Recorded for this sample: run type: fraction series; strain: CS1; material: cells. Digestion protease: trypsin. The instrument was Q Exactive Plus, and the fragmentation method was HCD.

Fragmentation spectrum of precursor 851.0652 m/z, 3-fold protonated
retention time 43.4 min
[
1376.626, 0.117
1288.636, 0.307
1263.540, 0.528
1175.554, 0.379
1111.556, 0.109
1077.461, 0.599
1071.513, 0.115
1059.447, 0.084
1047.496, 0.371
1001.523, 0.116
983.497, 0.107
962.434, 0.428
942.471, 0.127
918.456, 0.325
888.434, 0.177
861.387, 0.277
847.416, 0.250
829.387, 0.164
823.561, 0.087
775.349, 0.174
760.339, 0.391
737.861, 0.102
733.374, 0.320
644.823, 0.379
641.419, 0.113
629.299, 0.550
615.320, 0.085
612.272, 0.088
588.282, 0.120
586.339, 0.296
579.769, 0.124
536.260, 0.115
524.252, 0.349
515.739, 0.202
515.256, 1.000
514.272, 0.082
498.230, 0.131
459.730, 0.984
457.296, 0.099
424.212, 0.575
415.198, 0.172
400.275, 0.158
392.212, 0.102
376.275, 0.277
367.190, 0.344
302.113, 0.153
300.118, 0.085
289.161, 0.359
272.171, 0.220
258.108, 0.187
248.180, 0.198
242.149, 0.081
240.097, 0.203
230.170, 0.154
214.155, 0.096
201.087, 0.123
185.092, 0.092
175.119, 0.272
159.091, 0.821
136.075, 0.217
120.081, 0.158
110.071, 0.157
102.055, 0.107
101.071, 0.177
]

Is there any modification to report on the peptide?
Yes - a TMT 6/10/11-plex tag on the N-terminus and oxidation on M5.

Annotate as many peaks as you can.
175.12 y1 +R, 289.16 y2 +N, 515.26 y4 +PE, 629.30 y5 +N, 760.34 y6 +M, 861.39 y7 +T, 962.43 y8 +T, 1077.46 y9 +D, 1263.54 y10 +W, 1376.63 y11 +L, 400.28 b2 +[+229.1629]-GL, 457.30 b3 +G, 586.34 b4 +E, 733.37 b5 +M[+15.9949], 847.42 b6 +N, 918.46 b7 +A, 1047.50 b8 +E, 1175.55 b9 +Q, 1288.64 b10 +L, 498.23 y4-NH3, 612.27 y5-NH3, 1059.45 y9-H2O, 983.50 b8-CH4SO, 1111.56 b9-CH4SO, 201.09 internal AE, 214.16 internal QL-CO, 240.10 internal EQ-H2O, 242.15 internal QL, 258.11 internal EQ, 302.11 internal WD, 415.20 internal LWD, 101.07 immonium Q, 102.06 immonium E, 159.09 immonium W, 230.17 intact tag

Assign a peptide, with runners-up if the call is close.
1) [+229.1629]-GLGEM[+15.9949]NAEQLWDTTMNPENR, probability 99%

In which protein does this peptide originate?
DNA gyrase subunit B (gyrB, A0A6P1ZNB8), residues 736 to 755.

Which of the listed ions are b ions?
b2, b3, b4, b5, b6, b7, b8, b9 and b10.

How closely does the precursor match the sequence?
The calculated value is m/z 851.0633, and the resulting error is +2.2 ppm.